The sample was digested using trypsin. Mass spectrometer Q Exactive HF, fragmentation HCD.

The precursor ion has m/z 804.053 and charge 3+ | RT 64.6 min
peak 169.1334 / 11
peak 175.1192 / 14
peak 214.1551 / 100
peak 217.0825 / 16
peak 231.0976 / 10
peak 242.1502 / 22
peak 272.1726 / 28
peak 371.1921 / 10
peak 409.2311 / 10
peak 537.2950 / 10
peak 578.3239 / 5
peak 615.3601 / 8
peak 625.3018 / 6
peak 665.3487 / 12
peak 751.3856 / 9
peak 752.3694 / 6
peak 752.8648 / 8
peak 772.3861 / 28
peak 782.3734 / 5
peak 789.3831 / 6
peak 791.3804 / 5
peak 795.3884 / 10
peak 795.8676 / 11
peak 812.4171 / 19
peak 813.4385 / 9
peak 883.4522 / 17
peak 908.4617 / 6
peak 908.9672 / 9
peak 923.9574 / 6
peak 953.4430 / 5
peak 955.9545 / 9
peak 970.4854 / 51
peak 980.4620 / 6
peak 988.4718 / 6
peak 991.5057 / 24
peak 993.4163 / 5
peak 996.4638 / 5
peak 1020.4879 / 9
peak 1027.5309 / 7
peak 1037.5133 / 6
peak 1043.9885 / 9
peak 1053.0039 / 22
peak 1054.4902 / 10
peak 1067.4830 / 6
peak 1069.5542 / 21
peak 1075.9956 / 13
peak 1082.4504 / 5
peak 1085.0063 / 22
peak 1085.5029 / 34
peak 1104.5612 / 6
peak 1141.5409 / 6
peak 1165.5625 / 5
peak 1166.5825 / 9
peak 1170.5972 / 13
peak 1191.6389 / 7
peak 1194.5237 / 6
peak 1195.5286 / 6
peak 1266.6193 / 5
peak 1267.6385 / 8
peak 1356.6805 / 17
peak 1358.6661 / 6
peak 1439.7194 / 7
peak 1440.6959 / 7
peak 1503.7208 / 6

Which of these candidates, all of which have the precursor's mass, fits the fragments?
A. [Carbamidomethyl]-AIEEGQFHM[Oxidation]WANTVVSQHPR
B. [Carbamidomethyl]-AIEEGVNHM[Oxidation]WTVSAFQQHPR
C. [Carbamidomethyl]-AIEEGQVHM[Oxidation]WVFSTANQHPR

B: [Carbamidomethyl]-AIEEGVNHM[Oxidation]WTVSAFQQHPR.

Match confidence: 85%
Marked peaks:
m/z 175.1192: y1
m/z 272.1726: y2
m/z 409.2311: y3
m/z 537.2950: y4
m/z 665.3487: y5
m/z 812.4171: y6
m/z 883.4522: y7
m/z 970.4854: y8
m/z 1069.5542: y9
m/z 1170.5972: y10
m/z 1356.6805: y11
m/z 1503.7208: y12
m/z 752.3694: y12^2+
m/z 955.9545: y16^2+
m/z 1020.4879: y17^2+
m/z 1085.0063: y18^2+
m/z 1141.5409: y19^2+
m/z 242.1502: b2
m/z 371.1921: b3
m/z 795.3884: y6-17
m/z 1439.7194: y12-64
m/z 923.9574: y16-64^2+
m/z 1053.0039: y18-64^2+
m/z 1075.9956: y18-18^2+
m/z 214.1551: a2
m/z 752.8648: y12^2+ 13C
m/z 1085.5029: y18^2+ 13C